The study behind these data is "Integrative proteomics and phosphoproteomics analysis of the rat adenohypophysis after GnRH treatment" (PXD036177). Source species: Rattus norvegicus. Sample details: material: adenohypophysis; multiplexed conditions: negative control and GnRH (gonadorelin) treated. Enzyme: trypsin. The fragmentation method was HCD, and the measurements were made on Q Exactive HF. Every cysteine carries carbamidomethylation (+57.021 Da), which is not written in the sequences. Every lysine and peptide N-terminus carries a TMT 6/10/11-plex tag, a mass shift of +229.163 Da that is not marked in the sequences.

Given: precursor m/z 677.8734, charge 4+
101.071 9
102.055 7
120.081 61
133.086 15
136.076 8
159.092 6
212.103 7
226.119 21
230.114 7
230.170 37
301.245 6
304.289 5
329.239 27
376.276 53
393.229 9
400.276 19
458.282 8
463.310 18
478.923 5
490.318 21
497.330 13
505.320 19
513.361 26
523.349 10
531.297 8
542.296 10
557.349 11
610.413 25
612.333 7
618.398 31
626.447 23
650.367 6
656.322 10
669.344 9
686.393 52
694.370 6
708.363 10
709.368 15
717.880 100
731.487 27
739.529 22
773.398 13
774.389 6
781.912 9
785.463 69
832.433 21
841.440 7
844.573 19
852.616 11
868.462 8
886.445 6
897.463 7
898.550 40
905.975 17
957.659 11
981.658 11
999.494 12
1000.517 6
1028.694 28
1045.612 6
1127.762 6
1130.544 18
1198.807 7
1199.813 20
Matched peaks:
| m/z | ion |
|---|---|
| 717.880 | y10^2 |
| 785.463 | b5 |
| 120.081 | Imm-F |
| 376.276 | y1 |
| 686.393 | b4 |
| 898.550 | b6 |
| 230.170 | whole tag |
| 490.318 | y2 |
| 832.433 | y12^2 |
| 226.119 | int. QP |
| 905.975 | y13^2 |
| 709.368 | y10-17^2 |
| 773.398 | y11-17^2 |
| 557.349 | b3 |
| 101.071 | Imm-Q |
| 781.912 | y11^2 |
| 458.282 | b2 |
| 612.333 | y8^2 |
| 897.463 | y13-17^2 |
| 102.055 | Imm-E |
| 230.114 | int. TQ |
| 212.103 | int. PN |
| 1045.612 | b7 |
Interpretation: DIVEVLFTQPNVELNQQNK plus a sodium ion in place of a proton (+21.982 Da), site not determined - probable
Protein match: Osteoclast-stimulating factor 1 (Ostf1, Q6P686) | Location: 120-138 | Species: Rattus norvegicus